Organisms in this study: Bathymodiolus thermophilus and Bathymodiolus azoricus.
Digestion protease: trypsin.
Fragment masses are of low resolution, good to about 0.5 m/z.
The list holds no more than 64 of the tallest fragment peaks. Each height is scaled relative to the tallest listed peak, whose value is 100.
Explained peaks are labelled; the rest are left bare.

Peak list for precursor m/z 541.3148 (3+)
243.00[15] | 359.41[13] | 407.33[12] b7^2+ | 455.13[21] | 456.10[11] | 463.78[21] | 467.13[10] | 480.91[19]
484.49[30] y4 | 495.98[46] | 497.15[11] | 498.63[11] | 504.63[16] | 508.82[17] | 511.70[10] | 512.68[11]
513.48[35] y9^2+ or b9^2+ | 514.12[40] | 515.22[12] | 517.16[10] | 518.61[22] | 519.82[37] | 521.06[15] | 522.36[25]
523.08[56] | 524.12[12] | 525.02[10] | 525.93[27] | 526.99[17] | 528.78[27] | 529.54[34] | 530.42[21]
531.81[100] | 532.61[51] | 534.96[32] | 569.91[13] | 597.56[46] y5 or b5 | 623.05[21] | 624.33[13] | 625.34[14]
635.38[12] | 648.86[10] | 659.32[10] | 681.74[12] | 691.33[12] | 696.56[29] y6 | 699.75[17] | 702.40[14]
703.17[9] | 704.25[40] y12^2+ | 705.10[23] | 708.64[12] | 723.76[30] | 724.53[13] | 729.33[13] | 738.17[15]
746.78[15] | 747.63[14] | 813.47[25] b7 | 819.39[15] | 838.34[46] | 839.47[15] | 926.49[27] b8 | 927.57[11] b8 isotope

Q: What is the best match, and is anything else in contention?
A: TIRPEDTLVLVTHK (prob. 99%)

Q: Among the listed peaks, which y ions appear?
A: y4, y6 and y12.

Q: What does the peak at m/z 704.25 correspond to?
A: The ion y12^2+ accounts for m/z 704.25: the last 12 residues (RPEDTLVLVTHK), charge 2+.

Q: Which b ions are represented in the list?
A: b7 and b8.